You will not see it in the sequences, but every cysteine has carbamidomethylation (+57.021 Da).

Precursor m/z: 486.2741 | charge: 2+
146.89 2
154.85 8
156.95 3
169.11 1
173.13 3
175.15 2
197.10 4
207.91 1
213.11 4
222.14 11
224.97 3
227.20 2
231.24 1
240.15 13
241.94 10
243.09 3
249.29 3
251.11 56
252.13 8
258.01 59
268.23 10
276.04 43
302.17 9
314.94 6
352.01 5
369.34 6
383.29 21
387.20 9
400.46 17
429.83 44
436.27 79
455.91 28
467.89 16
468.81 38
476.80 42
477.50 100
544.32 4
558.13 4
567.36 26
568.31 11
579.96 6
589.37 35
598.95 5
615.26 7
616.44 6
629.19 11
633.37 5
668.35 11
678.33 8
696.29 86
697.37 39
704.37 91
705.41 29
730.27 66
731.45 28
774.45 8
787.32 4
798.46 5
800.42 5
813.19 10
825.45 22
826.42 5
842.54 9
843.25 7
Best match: [Delta:H(2)C(2)]-LKDAIEEK
How sure: low, 50%
Fragment annotation: 240.15 -> a2 | 268.23 -> b2 | 276.04 -> y2 | 383.29 -> b3 | 387.20 -> y3-H2O | 436.27 -> b4-H2O | 477.50 -> precursor-H2O++ | 567.36 -> b5 | 568.31 -> b5 isotope | 589.37 -> y5 | 678.33 -> b6-H2O | 696.29 -> b6 | 697.37 -> b6 isotope | 704.37 -> y6 | 705.41 -> y6 isotope | 825.45 -> b7 | 826.42 -> b7 isotope

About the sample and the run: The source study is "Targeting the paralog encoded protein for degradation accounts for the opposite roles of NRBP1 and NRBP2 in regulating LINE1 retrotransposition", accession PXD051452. The sample under study is from Homo sapiens. Conditions of this sample: strain: MCF-7; material: cells; extract: immunoprecipitate, in-gel trypsin digest. The proteins had been digested by trypsin. Fragments were measured at unit resolution, so match them within 0.5 m/z.